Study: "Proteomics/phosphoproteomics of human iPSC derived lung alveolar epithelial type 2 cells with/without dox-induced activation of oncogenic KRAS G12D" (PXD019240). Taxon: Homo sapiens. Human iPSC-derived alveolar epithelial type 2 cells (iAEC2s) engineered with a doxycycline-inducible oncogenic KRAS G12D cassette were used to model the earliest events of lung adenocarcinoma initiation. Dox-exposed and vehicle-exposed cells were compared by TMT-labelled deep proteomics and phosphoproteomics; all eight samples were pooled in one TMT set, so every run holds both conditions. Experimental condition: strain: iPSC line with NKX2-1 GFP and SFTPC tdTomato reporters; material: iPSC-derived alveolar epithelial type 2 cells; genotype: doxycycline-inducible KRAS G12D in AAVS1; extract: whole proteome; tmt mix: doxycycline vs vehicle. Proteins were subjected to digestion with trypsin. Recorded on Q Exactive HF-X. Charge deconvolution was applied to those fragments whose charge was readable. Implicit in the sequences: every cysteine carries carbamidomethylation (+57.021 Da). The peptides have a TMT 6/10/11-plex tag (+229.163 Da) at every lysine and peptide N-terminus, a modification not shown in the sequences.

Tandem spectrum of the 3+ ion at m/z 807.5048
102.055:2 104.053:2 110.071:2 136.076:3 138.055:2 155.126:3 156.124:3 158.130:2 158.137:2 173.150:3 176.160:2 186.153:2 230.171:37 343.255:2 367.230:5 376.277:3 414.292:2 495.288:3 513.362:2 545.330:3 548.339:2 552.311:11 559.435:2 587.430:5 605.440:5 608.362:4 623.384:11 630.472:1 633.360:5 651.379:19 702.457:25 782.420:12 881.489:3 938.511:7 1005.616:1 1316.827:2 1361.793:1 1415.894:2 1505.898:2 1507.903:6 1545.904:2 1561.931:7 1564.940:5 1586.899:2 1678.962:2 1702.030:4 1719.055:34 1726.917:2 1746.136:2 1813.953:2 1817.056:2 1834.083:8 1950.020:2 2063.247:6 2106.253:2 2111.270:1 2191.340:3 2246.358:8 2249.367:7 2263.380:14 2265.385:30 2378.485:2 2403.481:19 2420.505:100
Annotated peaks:
m/z 376.277: y1
m/z 633.360: y3
m/z 1316.827: y7
m/z 1415.894: y8
m/z 1719.055: y11
m/z 1834.083: y12
m/z 587.430: b1
m/z 702.457: b2
m/z 1005.616: b5
m/z 1702.030: y11-NH3
m/z 1817.056: y12-NH3
m/z 559.435: a1
m/z 2420.505: p
m/z 230.171: intact tag
Candidates, best first:
- KN(deam)GFVVLKGRPCK (confidence 99%)
Modifications: deamidation on N2
Error: +0.7 ppm
Intensity explained: 49%
Backbone bonds with an ion: 6 of 12
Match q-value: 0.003
Observed mass: 2419.493 Da
Residues whose order the peaks leave open: G3-V5, L7-R10, P11-C12